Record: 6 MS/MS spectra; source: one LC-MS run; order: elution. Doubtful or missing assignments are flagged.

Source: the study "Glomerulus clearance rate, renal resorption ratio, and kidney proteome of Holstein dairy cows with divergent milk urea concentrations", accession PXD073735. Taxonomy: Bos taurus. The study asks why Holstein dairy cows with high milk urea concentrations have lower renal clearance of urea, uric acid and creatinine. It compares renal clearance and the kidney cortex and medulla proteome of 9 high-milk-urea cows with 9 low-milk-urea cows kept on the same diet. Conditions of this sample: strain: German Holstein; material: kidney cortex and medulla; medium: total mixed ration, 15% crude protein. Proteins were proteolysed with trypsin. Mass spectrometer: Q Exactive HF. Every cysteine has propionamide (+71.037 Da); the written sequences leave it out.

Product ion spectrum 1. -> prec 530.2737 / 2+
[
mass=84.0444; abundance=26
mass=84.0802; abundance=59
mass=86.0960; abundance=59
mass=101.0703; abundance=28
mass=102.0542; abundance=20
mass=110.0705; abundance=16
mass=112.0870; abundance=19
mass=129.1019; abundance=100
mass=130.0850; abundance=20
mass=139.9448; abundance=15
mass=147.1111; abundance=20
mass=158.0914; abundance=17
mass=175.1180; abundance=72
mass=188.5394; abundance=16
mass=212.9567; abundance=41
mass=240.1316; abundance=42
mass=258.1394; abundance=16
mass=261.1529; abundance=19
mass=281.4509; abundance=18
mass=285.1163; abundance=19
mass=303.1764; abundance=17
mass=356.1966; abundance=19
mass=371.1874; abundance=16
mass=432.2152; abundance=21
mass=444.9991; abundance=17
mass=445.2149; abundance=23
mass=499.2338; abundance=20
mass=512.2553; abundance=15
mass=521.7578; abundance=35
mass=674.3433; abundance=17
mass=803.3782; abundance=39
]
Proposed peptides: {"QKEEELQR": "tentative", "KQLEEEQR": "speculative"}
More than one peptide fits the precursor and some of the fragments.
Ion assignments (best match): {"y1": 175.12, "immonium K-NH3": 84.08, "immonium L/I": 86.10, "b2-NH3": 240.13, "y6": 803.38, "precursor-NH3++": 521.76, "a1": 101.07, "immonium E-H2O": 84.04, "immonium E": 102.05, "immonium R-NH3": 112.09, "y5": 674.34, "y1-NH3": 158.09, "y2": 303.18}

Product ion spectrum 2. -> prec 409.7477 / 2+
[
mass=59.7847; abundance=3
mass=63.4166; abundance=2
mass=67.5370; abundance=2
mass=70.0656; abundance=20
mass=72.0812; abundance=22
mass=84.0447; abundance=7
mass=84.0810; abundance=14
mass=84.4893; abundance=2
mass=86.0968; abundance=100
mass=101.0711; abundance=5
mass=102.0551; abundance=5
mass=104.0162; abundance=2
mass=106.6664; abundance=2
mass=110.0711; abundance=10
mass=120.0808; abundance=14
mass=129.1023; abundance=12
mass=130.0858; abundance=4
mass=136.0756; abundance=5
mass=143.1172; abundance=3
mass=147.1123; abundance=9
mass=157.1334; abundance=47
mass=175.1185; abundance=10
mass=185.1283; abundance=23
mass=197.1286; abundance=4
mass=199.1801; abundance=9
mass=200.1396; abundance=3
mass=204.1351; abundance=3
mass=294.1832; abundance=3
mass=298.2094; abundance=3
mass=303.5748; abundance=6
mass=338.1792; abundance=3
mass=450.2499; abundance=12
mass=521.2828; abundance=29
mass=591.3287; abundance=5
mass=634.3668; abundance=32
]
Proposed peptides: {"ALLAFQR": "speculative"}
Ion assignments: {"immonium L/I": 86.10, "a2": 157.13, "y5": 634.37, "y4": 521.28, "b2": 185.13, "immonium F": 120.08, "y3": 450.25, "y1": 175.12, "immonium Q-NH3": 84.04, "immonium Q": 101.07, "b3": 298.21}

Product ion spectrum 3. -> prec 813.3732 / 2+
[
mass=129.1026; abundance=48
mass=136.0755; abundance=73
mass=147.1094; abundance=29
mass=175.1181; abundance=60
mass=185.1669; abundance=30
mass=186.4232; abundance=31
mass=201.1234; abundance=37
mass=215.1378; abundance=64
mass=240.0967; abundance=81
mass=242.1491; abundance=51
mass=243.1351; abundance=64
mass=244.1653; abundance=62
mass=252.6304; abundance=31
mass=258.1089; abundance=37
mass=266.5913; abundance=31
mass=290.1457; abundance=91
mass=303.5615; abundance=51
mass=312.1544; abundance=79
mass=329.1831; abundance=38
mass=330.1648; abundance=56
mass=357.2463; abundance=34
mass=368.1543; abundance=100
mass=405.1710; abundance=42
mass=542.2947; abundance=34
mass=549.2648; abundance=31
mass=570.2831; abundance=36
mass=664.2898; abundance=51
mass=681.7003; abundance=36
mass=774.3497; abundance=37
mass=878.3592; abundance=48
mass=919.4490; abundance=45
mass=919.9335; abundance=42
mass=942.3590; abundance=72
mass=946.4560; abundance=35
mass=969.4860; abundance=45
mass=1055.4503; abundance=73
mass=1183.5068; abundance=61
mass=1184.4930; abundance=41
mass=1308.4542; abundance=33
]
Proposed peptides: {"IESIQLMM(+15.99)DSETGR": "tentative", "IESIQLM(+15.99)MDSETGR": "speculative"}
Positional isomers that this scan does not fully resolve.
Ion assignments (best match): {"b3-H2O": 312.15, "y9": 1055.45, "y8": 942.36, "b2": 243.14, "a2": 215.14, "y10": 1183.51, "y1": 175.12, "b3": 330.16, "y6": 664.29, "int(SIQ)": 329.18, "y5": 549.26}

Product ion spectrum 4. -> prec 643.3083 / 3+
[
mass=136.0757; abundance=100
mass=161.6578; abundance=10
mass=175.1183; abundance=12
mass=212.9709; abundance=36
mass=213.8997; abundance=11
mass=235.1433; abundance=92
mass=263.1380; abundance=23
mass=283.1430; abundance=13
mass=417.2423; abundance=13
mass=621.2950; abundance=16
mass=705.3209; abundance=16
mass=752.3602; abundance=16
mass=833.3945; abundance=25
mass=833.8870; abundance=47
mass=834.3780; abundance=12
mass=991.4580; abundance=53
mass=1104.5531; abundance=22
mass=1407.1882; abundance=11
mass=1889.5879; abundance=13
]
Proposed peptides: unassigned

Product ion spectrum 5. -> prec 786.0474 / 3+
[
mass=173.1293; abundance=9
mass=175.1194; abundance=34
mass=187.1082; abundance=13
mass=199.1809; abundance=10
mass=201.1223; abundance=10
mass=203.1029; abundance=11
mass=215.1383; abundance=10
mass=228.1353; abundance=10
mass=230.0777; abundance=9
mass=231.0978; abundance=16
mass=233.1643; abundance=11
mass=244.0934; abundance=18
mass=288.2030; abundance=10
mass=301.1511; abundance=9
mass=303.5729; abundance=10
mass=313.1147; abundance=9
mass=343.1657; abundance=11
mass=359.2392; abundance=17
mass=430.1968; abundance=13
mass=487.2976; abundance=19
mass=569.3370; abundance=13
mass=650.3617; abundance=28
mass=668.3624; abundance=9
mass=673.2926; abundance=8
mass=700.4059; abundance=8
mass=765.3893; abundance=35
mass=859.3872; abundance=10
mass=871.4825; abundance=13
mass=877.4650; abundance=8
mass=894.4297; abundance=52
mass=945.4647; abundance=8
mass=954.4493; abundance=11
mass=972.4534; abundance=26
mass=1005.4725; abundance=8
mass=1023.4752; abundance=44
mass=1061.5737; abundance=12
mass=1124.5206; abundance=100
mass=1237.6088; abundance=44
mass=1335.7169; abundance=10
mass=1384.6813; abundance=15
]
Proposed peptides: not identified

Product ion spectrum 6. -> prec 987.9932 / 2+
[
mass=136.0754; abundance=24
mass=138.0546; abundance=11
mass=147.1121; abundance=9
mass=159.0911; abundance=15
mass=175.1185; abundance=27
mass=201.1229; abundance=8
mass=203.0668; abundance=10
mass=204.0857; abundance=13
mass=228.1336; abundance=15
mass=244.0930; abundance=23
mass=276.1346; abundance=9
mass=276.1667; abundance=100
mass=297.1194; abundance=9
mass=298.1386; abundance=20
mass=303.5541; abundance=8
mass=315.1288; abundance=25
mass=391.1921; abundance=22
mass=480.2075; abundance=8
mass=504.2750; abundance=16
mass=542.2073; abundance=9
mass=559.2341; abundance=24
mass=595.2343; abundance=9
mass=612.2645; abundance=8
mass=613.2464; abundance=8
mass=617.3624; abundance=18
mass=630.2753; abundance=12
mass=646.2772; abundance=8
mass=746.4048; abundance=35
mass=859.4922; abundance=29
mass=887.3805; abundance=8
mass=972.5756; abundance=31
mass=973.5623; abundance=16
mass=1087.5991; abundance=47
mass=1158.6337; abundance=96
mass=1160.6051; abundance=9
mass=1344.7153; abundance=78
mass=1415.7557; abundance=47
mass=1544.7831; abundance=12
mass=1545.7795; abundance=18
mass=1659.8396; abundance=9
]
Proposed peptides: no peptide assigned